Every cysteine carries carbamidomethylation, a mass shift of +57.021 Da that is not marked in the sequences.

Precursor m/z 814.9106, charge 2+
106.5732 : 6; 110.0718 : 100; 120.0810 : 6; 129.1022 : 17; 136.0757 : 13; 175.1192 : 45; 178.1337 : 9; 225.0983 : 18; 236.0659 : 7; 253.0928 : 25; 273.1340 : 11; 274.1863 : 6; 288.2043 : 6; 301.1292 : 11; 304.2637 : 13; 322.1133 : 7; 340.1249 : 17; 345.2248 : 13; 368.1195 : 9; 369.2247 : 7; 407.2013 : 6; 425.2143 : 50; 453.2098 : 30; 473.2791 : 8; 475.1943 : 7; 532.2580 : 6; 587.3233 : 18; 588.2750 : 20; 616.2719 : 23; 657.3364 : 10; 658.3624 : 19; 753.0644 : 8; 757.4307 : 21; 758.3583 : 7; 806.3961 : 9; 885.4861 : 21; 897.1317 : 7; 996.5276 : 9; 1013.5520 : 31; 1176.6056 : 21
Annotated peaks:
175.1192,y1 +R
274.1863,y2 +V
345.2248,y3 +A
473.2791,y4 +Q
587.3233,y5 +N
658.3624,y6 +A
757.4307,y7 +V
885.4861,y8 +Q
1013.5520,y9 +Q
1176.6056,y10 +Y
657.3364,y11++ +H
758.3583,y13++ +SD
453.2098,b4
616.2719,b5 +Y
996.5276,y9-NH3
425.2143,a4
588.2750,a5
806.3961,prec-NH3++
225.0983,internal DH-CO
253.0928,internal DH
273.1340,internal HY-CO
301.1292,internal HY
322.1133,internal SDH-H2O
340.1249,internal SDH
110.0718,immonium H
136.0757,immonium Y
Candidates, best first:
1. ISDHYQQVANQAVR, 99%
Modifications: none; Theoretical neutral mass: 1627.8067 Da; Error: -0.0 ppm; Bonds covered: 12 of 13; Measured neutral mass: 1627.807 Da; Order taken from the database: S2-D3

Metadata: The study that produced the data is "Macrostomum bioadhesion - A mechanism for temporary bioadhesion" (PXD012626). The sample comes from Macrostomum lignano. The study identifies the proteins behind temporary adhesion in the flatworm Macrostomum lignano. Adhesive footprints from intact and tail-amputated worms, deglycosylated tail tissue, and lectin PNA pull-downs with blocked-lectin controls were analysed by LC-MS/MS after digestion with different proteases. Sample conditions: strain: DV1. Enzyme used for proteolysis: trypsin. The instrument in this experiment was Q Exactive; ions were fragmented by HCD.